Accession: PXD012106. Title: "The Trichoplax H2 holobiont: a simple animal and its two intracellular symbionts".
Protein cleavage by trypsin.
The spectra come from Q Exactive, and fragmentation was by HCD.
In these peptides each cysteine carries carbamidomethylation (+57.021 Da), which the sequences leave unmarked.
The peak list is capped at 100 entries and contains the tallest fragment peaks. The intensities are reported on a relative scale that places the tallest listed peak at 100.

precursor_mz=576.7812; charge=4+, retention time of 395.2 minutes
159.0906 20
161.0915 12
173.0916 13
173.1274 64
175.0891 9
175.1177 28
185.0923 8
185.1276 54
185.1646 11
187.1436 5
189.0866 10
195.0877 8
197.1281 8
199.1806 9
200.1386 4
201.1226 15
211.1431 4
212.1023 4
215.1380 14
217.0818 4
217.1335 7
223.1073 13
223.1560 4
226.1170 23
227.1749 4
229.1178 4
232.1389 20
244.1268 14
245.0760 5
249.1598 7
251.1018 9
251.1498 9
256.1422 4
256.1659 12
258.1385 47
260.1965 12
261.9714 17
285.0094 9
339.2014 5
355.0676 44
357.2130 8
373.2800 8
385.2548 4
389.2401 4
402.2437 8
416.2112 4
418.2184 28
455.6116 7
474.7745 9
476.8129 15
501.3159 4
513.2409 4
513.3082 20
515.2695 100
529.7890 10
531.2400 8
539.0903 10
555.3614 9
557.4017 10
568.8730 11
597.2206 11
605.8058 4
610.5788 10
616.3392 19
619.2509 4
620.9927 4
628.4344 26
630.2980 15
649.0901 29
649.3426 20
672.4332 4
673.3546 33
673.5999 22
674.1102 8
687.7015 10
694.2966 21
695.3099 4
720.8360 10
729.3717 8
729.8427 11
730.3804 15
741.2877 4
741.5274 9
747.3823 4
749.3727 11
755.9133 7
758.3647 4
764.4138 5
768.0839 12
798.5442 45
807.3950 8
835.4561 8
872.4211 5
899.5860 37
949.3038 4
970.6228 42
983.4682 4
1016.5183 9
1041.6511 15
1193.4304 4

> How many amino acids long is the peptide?
20 amino acid residues.

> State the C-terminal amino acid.
It is arginine (R).

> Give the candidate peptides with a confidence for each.
DKTADYITWGHSTVVDPWGR
P(correct): 0.99

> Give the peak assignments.
515.2695 y4+
258.1385 y4++
418.2184 y3+
175.1177 y1+
226.1170 b2-H2O+
694.2966 b6+
159.0906 imm. W
232.1389 y2+
630.2980 y5+
244.1268 b2+
173.0916 b3++
729.8427 b13-H2O++
749.3727 y13++
1016.5183 y9+
729.3717 y6+
531.2400 b5+
807.3950 b7+
605.8058 y11++
416.2112 b4+

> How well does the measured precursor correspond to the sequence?
-0.6 ppm, based on a calculated m/z of 576.7816.

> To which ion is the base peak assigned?
Identity of m/z 515.2695: y4+ - the last 4 residues (PWGR), charge 1+.

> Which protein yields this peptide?
omega-amidase (TRIADDRAFT_56014, B3RTR0, Trichoplax adhaerens), residues 212 to 231.

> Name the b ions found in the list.
b2, b3, b4, b5, b6 and b7.